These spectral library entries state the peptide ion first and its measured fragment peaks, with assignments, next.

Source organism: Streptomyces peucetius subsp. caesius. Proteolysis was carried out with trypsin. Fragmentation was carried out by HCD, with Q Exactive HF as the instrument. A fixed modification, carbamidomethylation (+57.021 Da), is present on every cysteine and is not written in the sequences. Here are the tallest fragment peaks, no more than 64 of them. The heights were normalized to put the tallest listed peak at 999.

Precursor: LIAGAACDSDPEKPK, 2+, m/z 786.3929
110.0716 61
129.0664 72 int(AG)
129.1024 299 y1-H2O
147.1131 82 y1
155.0818 72
157.1337 54 int(IA-CO)
175.1188 78
185.1289 65 int(IA)
199.1077 58 int(PE-CO)
199.1805 972 a2
200.1031 246 int(AGA)
224.9224 111
225.1966 59
226.1544 149 y2-H2O
227.1032 172 int(PE)
227.1755 436 b2
232.0748 53 int(AC)
240.1326 55
242.1499 82 int(IAG)
243.1449 57
244.1660 516 y2
253.1907 74
268.1644 46
271.1403 137 int(AGAA)
276.0650 44 int(CD)
285.1927 88
298.2126 77 b3
301.5029 49
313.1875 262 int(IAGA)
337.1876 51 int(PEK-H2O)
339.2020 55
355.1961 401 int(PEK)
356.2334 53
372.2632 161 y3
381.2482 49
384.2244 130
398.2742 69 a5
426.2733 68 b5
478.1271 72 int(CDSD)
538.2382 48 y9(2+)
546.1971 59
573.7593 65 y10(2+)
586.8102 105
598.2487 60
598.3566 999 y5
637.7859 94 y12(2+)
673.3098 269 y13(2+)
677.2231 51
713.3754 71 y6
742.4559 95
748.2579 115
800.4142 158 y7
903.3560 54
915.4448 156 y8
974.3889 65
1058.4353 55 y9-NH3
1075.4706 353 y9
1102.4513 44
1146.5115 316 y10
1217.5376 124 y11
1274.5690 233 y12
1275.5566 112
1327.5963 44 y13-H2O
1345.5989 399 y13
Assignment confidence: 0.99

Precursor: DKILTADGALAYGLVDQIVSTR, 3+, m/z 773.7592
169.1335 58
171.1131 74 int(GL)
175.1195 219 y1
185.1648 92
197.1288 77
207.1133 70 int(AY-CO)
221.0914 75 int(YG)
226.1190 69 b2-H2O
235.1082 48 int(AY)
242.1501 63 int(QI)
244.0929 201 int(DQ)
244.1287 73 b2
259.1406 48 y2-NH3
276.1663 115 y2
292.1283 49 int(AYG)
301.5269 57
334.1760 74 int(YGL)
343.1607 85 int(VDQ)
343.2038 45 y6-H2O(2+)
357.1716 89
357.2152 51 b3
363.1989 536 y3
456.2458 58 int(LVDQ)
458.2407 68
462.2677 574 y4
470.2960 72 b4
511.2503 44
517.2744 87
529.2657 45
575.3513 338 y5
576.3474 83
588.3106 101
642.3685 54
686.3856 101 y6-NH3
703.4108 503 y6
716.3712 110
787.3986 65
801.4093 71 y7-NH3
814.4273 49 b8
818.4376 999 y7
832.4818 50
846.4546 45
867.4602 80 b9-H2O
874.4341 103
885.4655 217 b9
915.4659 45
917.5054 659 y8
956.5013 55
980.5389 45 b10-H2O
989.4669 125
998.5488 135 b10
1006.4799 59
1030.5905 205 y9
1051.5831 48 b11-H2O
1069.5927 266 b11
1087.6100 516 y10
1102.5535 98
1119.5608 64
1176.5923 49
1218.6296 44
1250.6740 236 y11
1289.6755 186 b13
1321.7200 79 y12
1402.7427 48
Assignment confidence: 0.99

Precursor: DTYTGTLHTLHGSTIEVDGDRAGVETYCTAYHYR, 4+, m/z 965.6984
265.1191 250 int(TY)
334.1411 145
338.1819 179 y2
352.1997 169 int(TLH)
362.1351 657 b3-H2O
380.1466 211 b3
463.1840 125 b4-H2O
475.2433 160 y3
481.1907 169 b4
510.2651 139
638.3066 242 y4
709.3373 223 y5
724.3932 110
725.8441 177
734.3405 287 b7-H2O
760.4052 128
810.3944 377 y6
864.4119 146 b16(2+)
871.4037 136 b8-H2O
873.9076 348 y14(2+)
911.9301 151
919.7426 166 y24(3+)
956.9568 119
959.9330 741 y16(2+)
960.4302 999 y16(2+) isotope
967.4619 289
970.4155 416 y7
1017.4387 267 y17(2+)
1026.4868 112
1030.7936 119
1031.4731 221
1036.8107 185 y27(3+)
1066.9761 464 y18(2+)
1108.8470 131
1115.5133 146
1121.1937 203
1127.1913 285 y30(3+)
1127.5281 694 y30(3+) isotope
1128.5027 137
1129.4635 145
1131.4967 514 y19(2+)
1146.4999 140
1154.9012 144
1155.2129 275
1160.8741 333 y31(3+)
1188.0603 150 y20(2+)
1188.5529 426
1189.0352 212
1209.2262 145
1215.2117 187 y32(3+)
1216.5396 132 y9-H2O
1234.5320 175 y9
1238.5586 239 y21(2+)
1240.5861 151 b11
1282.0574 160 y22(2+)
1282.5812 218
1310.5764 484 y23(2+)
1311.0895 915 y23(2+) isotope
1360.6321 116
1379.1124 288 y24(2+)
1435.6351 177 y25(2+)
1436.6566 195 b27-H2O(2+)
1486.1885 129 y26(2+)
1486.6763 335
Assignment confidence: 0.99

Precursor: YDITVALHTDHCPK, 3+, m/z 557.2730
119.0497 48
129.1017 51 y1-H2O
136.0758 615 imm(Y)
147.0451 45
157.1337 101
171.1132 55
171.1495 68
173.1285 81
175.1196 152
185.1287 83
187.1436 32
192.3577 32
201.0882 42
201.1235 93
203.0668 34
215.1382 34
225.0423 79
225.0651 64
226.1189 78
226.1551 44 y2-H2O
228.1349 85
233.0926 146
244.1651 148 y2
251.1032 146 a2
271.1798 39
272.1606 66 int(TVA)
279.0984 127 b2
298.0982 65
301.5228 38
303.0179 29
329.1477 44
383.2020 97
398.2381 55
400.1738 67
400.2306 999
404.1974 43 y3
411.3459 34
438.6927 90 y7-H2O(2+)
447.6954 37 y7(2+)
455.0280 32
499.2572 60
513.2701 59
515.2623 42
539.7605 57 y9(2+)
541.2484 84 y4
584.3389 50
586.2940 153
612.3329 134
639.8152 67 y11(2+)
696.3643 41 y12(2+)
701.3196 73
711.4010 99
757.3303 95 y6
788.3491 194
841.3980 35
859.3860 182
894.3885 120 y7
895.3787 40
958.4532 61
1008.4865 36
1078.5061 93 y9
1079.5270 48
Assignment confidence: 0.99

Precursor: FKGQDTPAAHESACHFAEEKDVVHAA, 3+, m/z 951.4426
209.1029 508 int(AH)
214.1195 91
225.6856 161
231.1485 126
237.1338 115 int(VH)
259.1434 86 b2-NH3
276.1711 534 b2
298.1512 999 y3
301.5002 85
325.1511 90
397.2187 170 y4
402.1630 114 int(GQDT)
496.2864 118 y5
558.2550 92
576.2762 200 b5
579.3262 82
611.3107 72 y6
659.3117 77 b6-H2O
677.3235 170 b6
739.4105 128 y7
750.8132 80
757.3429 89 b7-NH3
819.3734 88 b15(2+)
854.3622 84
869.4521 84
888.7355 90
892.8975 130 b16(2+)
893.8843 87
898.0728 187
898.4189 122
907.3958 99
908.4561 121
918.4424 77
921.7589 121
922.4116 117
928.4119 80 b17(2+)
934.4211 89
945.7688 82 p-NH3(3+)
968.9329 87 y17(2+)
979.4767 120 y9-H2O
997.4927 115 y9
1008.4435 91
1035.4833 90 b10-H2O
1044.4735 104
1044.9927 79
1055.5256 100
1068.5420 266 y10
1088.4785 260 y20(2+)
1139.0154 214 y21(2+)
1140.5010 97
1169.9854 77
1179.5193 85
1196.5414 91 y22(2+)
1209.5298 132
1215.5734 164
1216.5953 77
1278.0732 100 b23(2+)
1279.0928 94
1289.0591 193 y24(2+)
1352.6257 96
1670.7362 97 y15
1671.8051 70
1879.8279 79
2081.8235 70
Assignment confidence: 0.99